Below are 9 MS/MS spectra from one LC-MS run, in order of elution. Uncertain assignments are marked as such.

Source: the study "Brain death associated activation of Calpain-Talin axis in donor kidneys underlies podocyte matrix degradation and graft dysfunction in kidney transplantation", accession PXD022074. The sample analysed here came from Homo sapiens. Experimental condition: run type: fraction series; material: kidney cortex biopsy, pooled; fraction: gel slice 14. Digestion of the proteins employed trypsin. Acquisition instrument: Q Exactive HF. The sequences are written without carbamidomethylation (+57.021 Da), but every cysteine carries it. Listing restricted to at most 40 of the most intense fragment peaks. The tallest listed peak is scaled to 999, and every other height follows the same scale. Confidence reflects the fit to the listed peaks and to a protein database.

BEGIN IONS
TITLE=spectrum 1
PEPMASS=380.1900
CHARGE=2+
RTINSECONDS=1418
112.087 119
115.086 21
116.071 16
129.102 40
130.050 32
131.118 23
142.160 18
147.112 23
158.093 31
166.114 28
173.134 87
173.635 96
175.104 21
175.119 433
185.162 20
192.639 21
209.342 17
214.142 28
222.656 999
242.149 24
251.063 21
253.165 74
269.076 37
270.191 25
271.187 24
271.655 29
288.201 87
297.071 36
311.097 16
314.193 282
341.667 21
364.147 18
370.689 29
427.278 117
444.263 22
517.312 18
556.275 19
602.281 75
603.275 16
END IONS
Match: no confident match

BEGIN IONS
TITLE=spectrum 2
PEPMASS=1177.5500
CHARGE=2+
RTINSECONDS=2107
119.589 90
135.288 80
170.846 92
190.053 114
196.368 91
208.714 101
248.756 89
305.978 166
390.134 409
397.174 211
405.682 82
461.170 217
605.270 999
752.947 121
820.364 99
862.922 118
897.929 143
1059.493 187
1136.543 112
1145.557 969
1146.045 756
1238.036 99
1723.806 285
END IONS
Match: [Acetyl]-M[Oxidation]EAAVAPGRDAPAPAASQPSGCGK (confidence 90%)
Fragment matches: 190.053 (b1) | 390.134 (b3) | 397.174 (b4-CH4SO) | 461.170 (b4) | 605.270 (y6) | 820.364 (y8) | 897.929 (y19^2) | 1059.493 (y11) | 1723.806 (y18)

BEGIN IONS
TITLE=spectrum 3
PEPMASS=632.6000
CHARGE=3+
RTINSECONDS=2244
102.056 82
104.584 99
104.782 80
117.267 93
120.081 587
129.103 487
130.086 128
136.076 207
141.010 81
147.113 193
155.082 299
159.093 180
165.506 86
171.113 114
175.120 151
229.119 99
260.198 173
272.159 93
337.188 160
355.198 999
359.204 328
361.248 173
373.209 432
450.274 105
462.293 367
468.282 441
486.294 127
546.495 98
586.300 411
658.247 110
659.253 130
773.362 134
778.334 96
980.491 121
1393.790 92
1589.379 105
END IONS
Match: no peptide assigned

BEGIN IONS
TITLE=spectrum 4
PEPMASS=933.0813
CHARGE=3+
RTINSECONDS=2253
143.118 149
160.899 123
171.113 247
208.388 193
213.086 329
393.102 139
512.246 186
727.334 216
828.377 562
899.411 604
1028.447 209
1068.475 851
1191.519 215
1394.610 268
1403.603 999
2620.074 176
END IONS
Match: AVAQLHGM[Oxidation]EDPTQPDYEATSQSYSR (confidence 90%)
Fragment matches: 143.118 (a2) | 171.113 (b2) | 213.086 (int DP) | 512.246 (y4) | 727.334 (y6) | 828.377 (y7) | 899.411 (y8) | 1028.447 (y9) | 1068.475 (b10) | 1191.519 (y10) | 1394.610 (b13) | 1403.603 (y12)

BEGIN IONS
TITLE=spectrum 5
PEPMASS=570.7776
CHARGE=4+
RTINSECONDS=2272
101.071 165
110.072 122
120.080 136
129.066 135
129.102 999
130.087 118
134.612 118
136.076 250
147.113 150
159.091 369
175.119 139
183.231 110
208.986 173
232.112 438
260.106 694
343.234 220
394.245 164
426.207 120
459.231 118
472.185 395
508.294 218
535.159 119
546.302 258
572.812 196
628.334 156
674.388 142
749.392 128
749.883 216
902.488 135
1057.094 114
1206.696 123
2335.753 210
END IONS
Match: WDYTAQQDQELDIKKNER (confidence 90%)
Fragment matches: 101.071 (immonium Q) | 136.076 (immonium Y) | 159.091 (immonium W) | 175.119 (y1) | 394.245 (y6^2) | 508.294 (y8^2) | 546.302 (y4) | 572.812 (y9^2) | 628.334 (y10-NH3^2) | 674.388 (y5) | 749.392 (y12-H2O^2) | 749.883 (y12-NH3^2) | 902.488 (y7)

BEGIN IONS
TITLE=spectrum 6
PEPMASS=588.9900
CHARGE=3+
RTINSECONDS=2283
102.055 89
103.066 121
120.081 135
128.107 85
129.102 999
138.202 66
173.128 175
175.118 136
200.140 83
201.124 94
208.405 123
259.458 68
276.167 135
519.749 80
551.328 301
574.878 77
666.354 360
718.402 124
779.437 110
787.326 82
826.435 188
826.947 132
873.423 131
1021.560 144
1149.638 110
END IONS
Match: ISESAKQELIDFKTR (confidence 99%)
Fragment matches: 102.055 (immonium E) | 120.081 (immonium F) | 173.128 (a2) | 175.118 (y1) | 200.140 (int AK) | 201.124 (b2) | 276.167 (y2) | 551.328 (y4) | 666.354 (y5) | 718.402 (y12^2) | 779.437 (y6) | 826.435 (y14^2) | 873.423 (b8) | 1021.560 (y8) | 1149.638 (y9)

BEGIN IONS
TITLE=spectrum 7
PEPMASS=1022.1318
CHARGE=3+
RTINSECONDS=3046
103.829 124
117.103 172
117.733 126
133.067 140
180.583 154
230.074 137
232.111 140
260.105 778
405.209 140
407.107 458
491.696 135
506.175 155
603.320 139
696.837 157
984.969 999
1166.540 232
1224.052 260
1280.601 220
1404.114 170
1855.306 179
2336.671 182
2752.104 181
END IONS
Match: VCMDLNDTFPEYKETTEESIKETER (confidence 60%)
Fragment matches: 232.111 (a2) | 260.105 (b2) | 405.209 (y3) | 407.107 (int CMD) | 506.175 (b4) | 984.969 (y16^2) | 1166.540 (y19^2)

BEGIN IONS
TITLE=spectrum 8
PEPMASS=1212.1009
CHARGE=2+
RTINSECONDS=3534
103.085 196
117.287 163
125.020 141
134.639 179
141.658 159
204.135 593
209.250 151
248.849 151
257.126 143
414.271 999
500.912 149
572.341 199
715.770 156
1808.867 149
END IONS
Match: AANLYASSPHSDFLDYVSAPIGK (confidence 60%)
Fragment matches: 204.135 (y2) | 257.126 (b3) | 414.271 (y4) | 572.341 (y6)

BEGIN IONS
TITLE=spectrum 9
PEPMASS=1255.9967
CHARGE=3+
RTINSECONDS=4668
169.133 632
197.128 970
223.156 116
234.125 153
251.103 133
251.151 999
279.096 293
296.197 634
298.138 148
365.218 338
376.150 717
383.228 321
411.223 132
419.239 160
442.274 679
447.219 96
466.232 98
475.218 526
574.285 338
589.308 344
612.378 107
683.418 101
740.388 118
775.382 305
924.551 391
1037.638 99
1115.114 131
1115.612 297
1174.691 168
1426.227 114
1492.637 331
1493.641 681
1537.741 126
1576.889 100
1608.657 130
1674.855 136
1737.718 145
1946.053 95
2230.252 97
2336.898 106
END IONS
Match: LHPAPEATVAATCAFPSVQAAVDSTVHILQAAVPVAR (confidence 90%)
Fragment matches: 223.156 (a2) | 251.151 (b2) | 296.197 (int VPV) | 298.138 (int APE) | 419.239 (b4) | 442.274 (y4) | 612.378 (y6) | 683.418 (y7) | 924.551 (y9) | 1037.638 (y10) | 1115.114 (y22^2) | 1115.612 (y22^2 13C) | 1174.691 (y11) | 1537.741 (b15) | 1576.889 (y15) | 1946.053 (y19)
Another precursor seems to contribute: DYPVVSIEDPFDQDDWGAWQK/2 at m/z 1255.56, with 279.096 (b2) | 376.150 (b3) | 475.218 (b4) | 574.285 (b5) | 589.308 (y5) | 775.382 (y6) | 1492.637 (y12)